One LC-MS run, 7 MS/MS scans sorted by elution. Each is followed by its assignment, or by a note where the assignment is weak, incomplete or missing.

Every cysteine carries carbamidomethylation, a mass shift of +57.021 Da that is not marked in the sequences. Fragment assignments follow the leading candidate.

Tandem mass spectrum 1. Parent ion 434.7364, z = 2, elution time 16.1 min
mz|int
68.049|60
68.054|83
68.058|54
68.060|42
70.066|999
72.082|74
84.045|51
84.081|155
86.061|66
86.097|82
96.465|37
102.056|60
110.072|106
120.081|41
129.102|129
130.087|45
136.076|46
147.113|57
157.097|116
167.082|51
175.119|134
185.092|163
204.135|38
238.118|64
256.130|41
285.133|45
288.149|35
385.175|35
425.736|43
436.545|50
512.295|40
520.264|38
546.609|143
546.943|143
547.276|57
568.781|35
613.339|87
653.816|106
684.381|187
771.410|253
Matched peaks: 175.119 is y1 +R; 512.295 is y4 +SIH; 613.339 is y5 +T; 684.381 is y6 +A; 771.410 is y7 +S; 185.092 is b2 +PS; 256.130 is b3 +A; 167.082 is b2-18; 238.118 is b3-18; 157.097 is a2; 425.736 is precursor-18^2+; 70.066 is Imm-P; 86.097 is Imm-L/I; 110.072 is Imm-H
Interpretation: PSATSIHR
Probability correct: 0.99
Modified residues: none | Error: +2.3 ppm | Share of listed intensity explained: 58% | Organism: Pristionchus pacificus

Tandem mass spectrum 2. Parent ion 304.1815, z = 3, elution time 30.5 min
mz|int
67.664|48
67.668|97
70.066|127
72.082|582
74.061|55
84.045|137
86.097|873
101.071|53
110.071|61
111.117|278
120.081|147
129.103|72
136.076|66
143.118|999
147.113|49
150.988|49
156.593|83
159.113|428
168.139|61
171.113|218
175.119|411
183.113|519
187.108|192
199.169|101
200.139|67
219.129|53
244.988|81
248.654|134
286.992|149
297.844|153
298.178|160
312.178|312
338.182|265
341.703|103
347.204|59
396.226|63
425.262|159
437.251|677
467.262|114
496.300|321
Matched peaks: 175.119 is y1 +R; 312.178 is y2 +H; 156.593 is y2^2+; 425.262 is y3 +I; 496.300 is y4 +A; 248.654 is y4^2+; 341.703 is y6^2+ +SV; 396.226 is b4-18; 467.262 is b5-18; 101.071 is a1; 200.139 is a2; 297.844 is precursor-18^3+; 143.118 is internal VA-28; 159.113 is internal VS-28; 171.113 is internal VA; 187.108 is internal VS; 72.082 is Imm-V; 84.045 is Imm-Q-17; 86.097 is Imm-L/I; 110.071 is Imm-H; 298.178 is precursor-18^3+ isotope
Interpretation: QVSVAIHR at M+1
Probability correct: 0.99
Modified residues: none | Share of listed intensity explained: 66% | Organism: Pristionchus pacificus

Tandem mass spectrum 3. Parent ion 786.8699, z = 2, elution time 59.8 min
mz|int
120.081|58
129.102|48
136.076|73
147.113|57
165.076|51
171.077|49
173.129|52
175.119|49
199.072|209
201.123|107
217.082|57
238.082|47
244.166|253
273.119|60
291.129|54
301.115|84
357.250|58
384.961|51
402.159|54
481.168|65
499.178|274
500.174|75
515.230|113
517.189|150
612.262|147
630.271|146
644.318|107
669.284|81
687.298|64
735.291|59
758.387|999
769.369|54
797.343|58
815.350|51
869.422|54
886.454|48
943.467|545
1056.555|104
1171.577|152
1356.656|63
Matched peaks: 147.113 is y1 +K; 244.166 is y2 +P; 357.250 is y3 +L; 758.387 is y7; 886.454 is y8 +Q; 943.467 is y9 +G; 1056.555 is y10 +L; 1171.577 is y11 +D; 1356.656 is y13 +GQ; 217.082 is b2 +(+42.01)-SS; 402.159 is b4 +GQ; 517.189 is b5 +D; 630.271 is b6 +L; 687.298 is b7 +G; 815.350 is b8 +Q; 129.102 is y1-18; 869.422 is y8-17; 199.072 is b2-18; 499.178 is b5-18; 612.262 is b6-18; 669.284 is b7-18; 797.343 is b8-18; 273.119 is internal SGQ; 301.115 is internal GQD; 515.230 is internal PGSCL
Interpretation: (+42.01)-SSGQDLGQPGSCLPK
Probability correct: 0.85
Also possible: anything else (0.15)
Modified residues: acetylation on the N-terminus | Error: +0.2 ppm | Share of listed intensity explained: 80% | Organism: Pristionchus pacificus

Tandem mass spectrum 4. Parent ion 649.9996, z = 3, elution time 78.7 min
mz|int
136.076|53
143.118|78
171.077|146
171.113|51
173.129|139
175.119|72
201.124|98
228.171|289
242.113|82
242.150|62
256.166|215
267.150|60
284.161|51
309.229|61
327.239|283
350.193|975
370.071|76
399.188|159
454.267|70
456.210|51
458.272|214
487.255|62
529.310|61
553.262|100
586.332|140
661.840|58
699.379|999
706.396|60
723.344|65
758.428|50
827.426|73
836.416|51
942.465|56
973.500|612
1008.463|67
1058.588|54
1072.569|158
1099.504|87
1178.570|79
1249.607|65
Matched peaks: 175.119 is y1 +R; 458.272 is y4 +P(+15.99)GL; 529.310 is y5 +A; 586.332 is y6 +G; 699.379 is y7 +P(+15.99); 350.193 is y7^2+; 942.465 is y10 +DGA; 661.840 is y14^2+; 171.113 is b2 +GL; 284.161 is b3 +P(+15.99); 454.267 is b5 +GL; 836.416 is b9; 1178.570 is b13; 1249.607 is b14 +A; 143.118 is a2; 256.166 is a3; 171.077 is internal P(+15.99)G; 242.113 is internal GAP(+15.99); 399.188 is internal P(+15.99)GLD; 456.210 is internal P(+15.99)GLDG; 553.262 is internal P(+15.99)GLDGP
Interpretation: GLP(+15.99)GLDGPP(+15.99)GLDGAP(+15.99)GAP(+15.99)GLR
Probability correct: 0.70
Also possible: anything else (0.30)

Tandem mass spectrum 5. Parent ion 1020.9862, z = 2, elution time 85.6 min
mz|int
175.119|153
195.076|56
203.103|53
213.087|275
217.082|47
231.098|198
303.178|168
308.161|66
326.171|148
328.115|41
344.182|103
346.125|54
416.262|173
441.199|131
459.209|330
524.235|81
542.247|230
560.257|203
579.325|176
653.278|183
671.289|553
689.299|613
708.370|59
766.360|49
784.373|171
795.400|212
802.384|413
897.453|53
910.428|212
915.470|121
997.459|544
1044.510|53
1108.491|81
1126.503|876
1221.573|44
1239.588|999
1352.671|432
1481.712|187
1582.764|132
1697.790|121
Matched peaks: 175.119 is y1 +R; 303.178 is y2 +Q; 416.262 is y3 +L; 579.325 is y4 +Y; 708.370 is y5 +E; 795.400 is y6 +S; 910.428 is y7 +D; 997.459 is y8 +S; 1126.503 is y9 +E; 1239.588 is y10 +I; 1352.671 is y11 +I; 1481.712 is y12 +E; 1582.764 is y13 +T; 1697.790 is y14 +D; 231.098 is b2 +(+42.01)-TS; 344.182 is b3 +L; 459.209 is b4 +D; 560.257 is b5 +T; 689.299 is b6 +E; 802.384 is b7 +I; 915.470 is b8 +I; 1044.510 is b9 +E; 1108.491 is y9-18; 1221.573 is y10-18; 213.087 is b2-18; 326.171 is b3-18; 441.199 is b4-18; 542.247 is b5-18; 671.289 is b6-18; 784.373 is b7-18; 897.453 is b8-18; 203.103 is a2; 217.082 is internal DT; 328.115 is internal DTE-18; 346.125 is internal DTE
Interpretation: (+42.01)-TSLDTEIIESDSEYLQR
Probability correct: 0.85
Also possible: anything else (0.15)
Modified residues: acetylation on the N-terminus | Error: +2.1 ppm | Share of listed intensity explained: 95% | Organism: Pristionchus pacificus

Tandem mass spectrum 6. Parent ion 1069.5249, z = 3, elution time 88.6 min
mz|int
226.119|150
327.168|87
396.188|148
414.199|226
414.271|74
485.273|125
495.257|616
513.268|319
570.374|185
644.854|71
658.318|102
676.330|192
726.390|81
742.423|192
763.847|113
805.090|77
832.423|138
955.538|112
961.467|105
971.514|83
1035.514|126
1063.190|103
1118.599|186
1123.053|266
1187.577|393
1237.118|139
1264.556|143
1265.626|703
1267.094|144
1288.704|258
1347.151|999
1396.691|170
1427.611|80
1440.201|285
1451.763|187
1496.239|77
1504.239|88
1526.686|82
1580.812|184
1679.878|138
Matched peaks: 414.271 is y4; 570.374 is y5 +R; 742.423 is y7 +GD; 955.538 is y9 +NV; 1118.599 is y10 +Y; 1288.704 is y12 +GL; 644.854 is y12^2+; 1451.763 is y13 +Y; 726.390 is y13^2+; 1580.812 is y14 +E; 1679.878 is y15 +V; 971.514 is y17^2+ +YV; 1123.053 is y20^2+ +GMD; 1187.577 is y21^2+ +E; 1237.118 is y22^2+ +V; 1265.626 is y23^2+ +G; 1347.151 is y24^2+ +Y; 1396.691 is y25^2+ +V; 1440.201 is y26^2+ +S; 1504.239 is y27^2+ +Q; 1035.514 is y28^3+ +P; 327.168 is b3 +TPQ; 414.199 is b4 +S; 513.268 is b5 +V; 676.330 is b6 +Y; 832.423 is b8 +GV; 961.467 is b9 +E; 1264.556 is b12 +GMD; 1427.611 is b13 +Y; 1526.686 is b14 +V; 396.188 is b4-18; 495.257 is b5-18; 658.318 is b6-18; 485.273 is a5; 1063.190 is precursor-18^3+; 226.119 is internal PQ
Interpretation: TPQSVYGVEGMDYVVEYGLYNVGDRPAVK at M+1
Probability correct: 0.98
Modified residues: none | Share of listed intensity explained: 95% | Organism: Pristionchus pacificus

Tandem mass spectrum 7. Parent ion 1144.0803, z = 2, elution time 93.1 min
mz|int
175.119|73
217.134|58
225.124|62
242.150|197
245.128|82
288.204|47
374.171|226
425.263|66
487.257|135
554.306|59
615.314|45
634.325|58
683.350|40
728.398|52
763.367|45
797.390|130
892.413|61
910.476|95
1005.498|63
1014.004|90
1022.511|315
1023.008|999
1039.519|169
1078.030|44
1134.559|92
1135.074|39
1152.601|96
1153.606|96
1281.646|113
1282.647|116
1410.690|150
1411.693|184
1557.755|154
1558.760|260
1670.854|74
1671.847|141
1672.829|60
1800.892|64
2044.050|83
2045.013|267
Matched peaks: 175.119 is y1 +R; 288.204 is y2 +L; 425.263 is y3 +H; 554.306 is y4 +E; 683.350 is y5 +E; 797.390 is y6 +N; 910.476 is y7 +L; 1039.519 is y8 +E; 1152.601 is y9 +I; 1281.646 is y10 +E; 1410.690 is y11 +E; 1557.755 is y12 +F; 1670.854 is y13 +L; 1022.511 is y16^2+ +PFE; 242.150 is b2 +IQ; 615.314 is b5 +PFE; 728.398 is b6 +L; 1078.030 is y17-17^2+; 225.124 is b2-17; 1134.559 is precursor-17^2+; 217.134 is internal PF-28; 245.128 is internal PF; 374.171 is internal PFE; 487.257 is internal PFEL; 634.325 is internal PFELF; 763.367 is internal PFELFE; 1023.008 is y16^2+ isotope; 1153.606 is y9 isotope; 1282.647 is y10 isotope; 1411.693 is y11 isotope; 1558.760 is y12 isotope; 1671.847 is y13 isotope
Interpretation: IQPFELFEEIELNEEHLR at M+2
Probability correct: 0.99
Modified residues: none | Share of listed intensity explained: 86%

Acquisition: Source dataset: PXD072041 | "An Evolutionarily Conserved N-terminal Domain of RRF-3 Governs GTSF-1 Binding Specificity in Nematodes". Species in the dataset: Caenorhabditis briggsae and Pristionchus pacificus. Sample details: material: whole animals (gravid adults); genotype: wild type; treatment: IgG control (rabbit IgG); time: adult; extract: immunoprecipitation. The peptides come from proteins digested with trypsin. Instrument: Q Exactive Plus (fragmentation by HCD).